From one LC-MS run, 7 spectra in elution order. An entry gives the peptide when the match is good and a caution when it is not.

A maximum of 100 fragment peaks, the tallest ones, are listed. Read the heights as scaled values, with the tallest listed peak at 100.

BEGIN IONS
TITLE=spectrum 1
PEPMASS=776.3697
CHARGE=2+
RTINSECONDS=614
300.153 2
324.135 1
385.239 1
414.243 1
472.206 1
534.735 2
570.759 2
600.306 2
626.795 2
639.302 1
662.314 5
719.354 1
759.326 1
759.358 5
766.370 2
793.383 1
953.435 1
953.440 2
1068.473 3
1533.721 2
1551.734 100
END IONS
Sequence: LDALAN[Deamidated]GHGTEEAPR
Posterior probability: 0.90
Could also be: -
Explained intensity: 88%; Cleavages seen: 5 of 14; Protein's organism: Akkermansia muciniphila
Explained peaks: 300.153 b3 | 534.735 y10 2+ | 626.795 y12 2+ | 639.302 b7-NH3 | 662.314 y13 2+ | 759.358 y7 | 793.383 b8 | 953.440 y9 | 1068.473 y10 | 1551.734 p

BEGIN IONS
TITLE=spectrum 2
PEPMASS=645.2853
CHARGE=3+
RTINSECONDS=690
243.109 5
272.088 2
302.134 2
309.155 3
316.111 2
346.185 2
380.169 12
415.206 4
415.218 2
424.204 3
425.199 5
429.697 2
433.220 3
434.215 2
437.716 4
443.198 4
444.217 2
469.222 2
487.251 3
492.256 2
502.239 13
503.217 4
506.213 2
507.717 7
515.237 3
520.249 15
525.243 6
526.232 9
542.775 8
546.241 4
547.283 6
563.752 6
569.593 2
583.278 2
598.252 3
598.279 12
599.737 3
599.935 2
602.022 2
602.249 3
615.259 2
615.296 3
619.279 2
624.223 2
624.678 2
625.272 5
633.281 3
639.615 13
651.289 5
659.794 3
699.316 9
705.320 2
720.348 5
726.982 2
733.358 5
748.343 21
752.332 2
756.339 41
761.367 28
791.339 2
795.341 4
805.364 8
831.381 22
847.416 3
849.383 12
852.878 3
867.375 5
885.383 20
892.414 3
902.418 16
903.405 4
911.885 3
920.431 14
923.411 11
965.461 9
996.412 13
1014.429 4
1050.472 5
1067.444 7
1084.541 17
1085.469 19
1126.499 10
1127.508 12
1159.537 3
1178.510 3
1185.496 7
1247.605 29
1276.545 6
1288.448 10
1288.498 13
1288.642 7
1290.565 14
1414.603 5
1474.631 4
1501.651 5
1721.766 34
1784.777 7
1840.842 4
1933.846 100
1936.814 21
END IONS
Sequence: HP[Oxidation]VT[Dehydrated]SPMTAEEGTAFHHS
Posterior probability: 0.45
Could also be: H[Oxidation]PVT[Dehydrated]SPMTAEEGTAFHHS (0.45)
Too few site-determining ions to place the modification firmly.
Explained peaks, taking the likeliest candidate: 243.109 y2 | 302.134 int(TAE) | 309.155 b6 2+ | 380.169 y3 | 415.206 b4-H2O | 425.199 b8 2+ | 433.220 b4 | 443.198 y8 2+ | 492.256 a5 | 502.239 b5-H2O | 507.717 y9 2+ | 520.249 b5 | 525.243 b10 2+ | 598.279 y5 | 639.615 p-NH3 3+ | 659.794 b13-H2O 2+ | 699.316 y6 | 720.348 a7 | 748.343 b7 | 756.339 y7 | 831.381 b8-H2O | 849.383 b8 | 867.375 y8-H2O | 885.383 y8 | 902.418 b9-H2O | 920.431 b9 | 996.412 y9-H2O | 1014.429 y9 | 1067.444 y10-H2O | 1085.469 y10 | 1178.510 b11 | 1414.603 y13 | 1501.651 y14 | 1933.846 p

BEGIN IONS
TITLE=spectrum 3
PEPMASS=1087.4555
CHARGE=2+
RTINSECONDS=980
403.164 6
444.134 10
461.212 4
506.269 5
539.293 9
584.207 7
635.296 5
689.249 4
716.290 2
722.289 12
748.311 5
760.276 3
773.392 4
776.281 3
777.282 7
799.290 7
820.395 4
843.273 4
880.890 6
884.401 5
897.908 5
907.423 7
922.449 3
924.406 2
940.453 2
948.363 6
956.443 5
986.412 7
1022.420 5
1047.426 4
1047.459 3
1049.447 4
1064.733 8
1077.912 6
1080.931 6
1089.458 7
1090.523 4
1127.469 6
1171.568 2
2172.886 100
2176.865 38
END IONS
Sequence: SDC[Carbamidomethyl]N[Deamidated]GLQTAVENYM[Oxidation]LDNGR
Posterior probability: 0.70
Could also be: -
Explained peaks: 461.212 y4 | 776.281 b7 | 820.395 y14 2+ | 884.401 y7 | 897.908 y16-NH3 2+ | 948.363 b9 | 986.412 y17 2+ | 1047.426 b10 | 1127.469 y9

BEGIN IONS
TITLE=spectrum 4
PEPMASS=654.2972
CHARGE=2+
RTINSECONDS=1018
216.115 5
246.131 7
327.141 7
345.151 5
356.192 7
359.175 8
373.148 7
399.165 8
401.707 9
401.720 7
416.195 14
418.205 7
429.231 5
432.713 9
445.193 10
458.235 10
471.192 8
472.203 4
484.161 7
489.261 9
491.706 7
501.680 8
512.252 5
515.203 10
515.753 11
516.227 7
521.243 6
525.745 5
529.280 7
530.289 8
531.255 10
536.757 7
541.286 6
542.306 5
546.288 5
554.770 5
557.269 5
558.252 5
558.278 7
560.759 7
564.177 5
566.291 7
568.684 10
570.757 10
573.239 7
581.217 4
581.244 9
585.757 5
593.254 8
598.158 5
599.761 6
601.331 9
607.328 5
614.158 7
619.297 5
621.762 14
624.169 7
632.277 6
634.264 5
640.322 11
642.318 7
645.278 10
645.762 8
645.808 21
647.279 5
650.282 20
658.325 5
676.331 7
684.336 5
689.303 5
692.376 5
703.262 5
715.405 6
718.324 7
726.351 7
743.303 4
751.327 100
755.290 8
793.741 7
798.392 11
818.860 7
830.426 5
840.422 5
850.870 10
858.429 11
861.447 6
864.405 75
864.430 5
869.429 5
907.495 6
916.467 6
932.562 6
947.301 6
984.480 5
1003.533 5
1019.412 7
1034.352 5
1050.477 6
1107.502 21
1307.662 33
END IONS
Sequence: AEGWITDMDAAK
Posterior probability: 0.99
Could also be: -
Explained intensity: 30%; Cleavages seen: 6 of 11; Protein's organism: Akkermansia muciniphila
Explained peaks: 373.148 int(EGW) | 432.713 y8 2+ | 458.235 int(GWIT) | 525.745 y9 2+ | 557.269 b5 | 632.277 y6-H2O | 650.282 y6 | 658.325 b6 | 751.327 y7 | 864.405 y8 | 1019.412 b9 | 1050.477 y9 | 1107.502 y10

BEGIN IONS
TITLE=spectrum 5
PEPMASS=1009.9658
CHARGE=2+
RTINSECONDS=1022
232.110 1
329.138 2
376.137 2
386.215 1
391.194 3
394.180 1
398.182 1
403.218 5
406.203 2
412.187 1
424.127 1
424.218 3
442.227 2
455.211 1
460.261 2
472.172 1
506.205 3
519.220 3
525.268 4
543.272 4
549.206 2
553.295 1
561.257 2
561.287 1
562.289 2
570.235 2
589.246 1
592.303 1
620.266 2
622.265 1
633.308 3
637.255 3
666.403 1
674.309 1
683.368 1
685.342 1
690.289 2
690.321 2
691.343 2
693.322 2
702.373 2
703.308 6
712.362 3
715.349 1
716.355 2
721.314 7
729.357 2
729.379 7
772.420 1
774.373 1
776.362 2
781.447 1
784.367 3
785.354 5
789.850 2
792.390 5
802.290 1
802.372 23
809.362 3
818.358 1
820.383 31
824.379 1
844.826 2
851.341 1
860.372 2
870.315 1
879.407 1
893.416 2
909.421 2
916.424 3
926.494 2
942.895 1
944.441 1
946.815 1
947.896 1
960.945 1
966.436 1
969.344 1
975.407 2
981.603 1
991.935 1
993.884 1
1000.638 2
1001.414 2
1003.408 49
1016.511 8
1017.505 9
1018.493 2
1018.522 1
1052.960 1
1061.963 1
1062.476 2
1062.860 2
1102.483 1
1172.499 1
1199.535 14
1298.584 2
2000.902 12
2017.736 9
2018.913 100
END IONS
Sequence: TSITGTC[Carbamidomethyl]VPVPGPDMDTDR
Posterior probability: 0.90
Could also be: -
Explained intensity: 63%; Cleavages seen: 8 of 18; Protein's organism: Akkermansia muciniphila
Explained peaks: 391.194 y3 | 403.218 b4 | 442.227 b5-H2O | 543.272 b6-H2O | 561.287 b6 | 637.255 y5 | 693.322 a7 | 703.308 b7-H2O | 721.314 b7 | 792.390 a8 | 802.372 b8-H2O | 820.383 b8 | 1003.408 y9 | 1016.511 b10 | 1017.505 b10 iso1 | 1102.483 y10 | 1199.535 y11 | 1298.584 y12 | 2018.913 p

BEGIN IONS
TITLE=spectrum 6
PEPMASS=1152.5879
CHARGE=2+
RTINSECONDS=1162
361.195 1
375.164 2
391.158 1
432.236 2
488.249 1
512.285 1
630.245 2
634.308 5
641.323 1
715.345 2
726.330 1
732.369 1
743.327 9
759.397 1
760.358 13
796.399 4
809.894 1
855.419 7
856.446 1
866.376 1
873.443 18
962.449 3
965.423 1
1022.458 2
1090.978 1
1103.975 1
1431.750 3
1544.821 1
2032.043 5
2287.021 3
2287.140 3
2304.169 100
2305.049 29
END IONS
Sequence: GTNPYNIIPEPVNVTTTSGTTK
Posterior probability: 0.60
Could also be: -
Explained peaks: 375.164 int(NPY) | 488.249 int(PYNI) | 630.245 b6-NH3 | 732.369 a7 | 743.327 b7-NH3 | 760.358 b7 | 796.399 y8 | 855.419 b8-H2O | 873.443 b8 | 1544.821 y15 | 2032.043 y19 | 2304.169 p

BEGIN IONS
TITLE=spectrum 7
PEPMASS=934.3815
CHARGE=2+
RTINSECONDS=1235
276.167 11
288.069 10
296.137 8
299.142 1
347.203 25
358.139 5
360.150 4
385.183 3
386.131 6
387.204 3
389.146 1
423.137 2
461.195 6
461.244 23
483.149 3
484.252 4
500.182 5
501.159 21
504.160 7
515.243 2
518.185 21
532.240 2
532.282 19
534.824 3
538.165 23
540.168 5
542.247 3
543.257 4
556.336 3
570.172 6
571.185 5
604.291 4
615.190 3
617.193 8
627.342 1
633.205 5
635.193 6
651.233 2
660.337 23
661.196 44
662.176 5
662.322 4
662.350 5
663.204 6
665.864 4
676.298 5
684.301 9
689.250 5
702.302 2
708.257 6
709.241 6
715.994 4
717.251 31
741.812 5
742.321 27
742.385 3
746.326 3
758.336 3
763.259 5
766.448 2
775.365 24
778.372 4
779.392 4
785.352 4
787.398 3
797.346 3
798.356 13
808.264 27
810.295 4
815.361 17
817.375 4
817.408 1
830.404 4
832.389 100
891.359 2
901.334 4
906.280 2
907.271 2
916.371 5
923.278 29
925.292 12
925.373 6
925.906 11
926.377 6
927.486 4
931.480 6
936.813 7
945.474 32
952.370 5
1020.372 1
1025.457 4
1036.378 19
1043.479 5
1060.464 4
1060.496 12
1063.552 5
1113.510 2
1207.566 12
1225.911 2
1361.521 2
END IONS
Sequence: C[Pyro-carbamidomethyl]ELDC[Carbamidomethyl]FDLGDQANATR
Posterior probability: 0.70
Could also be: -
Explained peaks: 276.167 y2 | 347.203 y3 | 358.139 a3 | 385.183 int(QANA) | 386.131 b3 | 389.146 int(LDC[Carbamidomethyl]) | 461.244 y4 | 483.149 b4-H2O | 501.159 b4 | 532.282 y5 | 604.291 y11 2+ | 660.337 y6 | 661.196 b5 | 684.301 y12 2+ | 741.812 y13 2+ | 758.336 y7-NH3 | 775.365 y7 | 798.356 y14 2+ | 808.264 b6 | 815.361 y8-NH3 | 832.389 y8 | 923.278 b7 | 925.373 p-H2O 2+ | 945.474 y9 | 1036.378 b8 | 1043.479 y10-NH3 | 1060.496 y10 | 1207.566 y11

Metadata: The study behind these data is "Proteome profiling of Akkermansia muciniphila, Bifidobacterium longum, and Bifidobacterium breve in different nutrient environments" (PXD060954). The origin of the sample is Akkermansia muciniphila ATCC BAA-835. Conditions of this sample: strain: ATCC BAA-835; treatment: monoculture; medium: BHI base medium; material: cell pellet; time: 24 h. The peptides result from digestion with trypsin. These spectra were measured on timsTOF Pro.